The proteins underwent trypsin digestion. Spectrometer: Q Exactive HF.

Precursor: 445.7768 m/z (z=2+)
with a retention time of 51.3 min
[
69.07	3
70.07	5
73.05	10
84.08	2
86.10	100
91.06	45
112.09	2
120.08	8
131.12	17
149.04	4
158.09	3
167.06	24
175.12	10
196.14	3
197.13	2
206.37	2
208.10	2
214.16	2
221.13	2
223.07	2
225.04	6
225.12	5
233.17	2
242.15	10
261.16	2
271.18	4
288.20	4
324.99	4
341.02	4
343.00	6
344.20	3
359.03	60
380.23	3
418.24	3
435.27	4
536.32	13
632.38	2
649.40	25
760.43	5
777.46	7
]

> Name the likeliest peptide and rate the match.
IQLTFLR
Estimated probability: 99%
Alternatives: none

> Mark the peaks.
86.10 imm(L/I) | 649.40 y5 | 536.32 y4 | 175.12 y1 | 242.15 b2 | 120.08 imm(F) | 777.46 y6 | 225.12 b2-NH3 | 760.43 y6-NH3 | 271.18 y2-NH3 | 435.27 y3 | 288.20 y2 | 380.23 y6-H2O(2+) | 158.09 y1-NH3 | 418.24 y3-NH3 | 233.17 int(FL-CO) | 261.16 int(FL) | 214.16 a2 | 112.09 imm(R-NH3)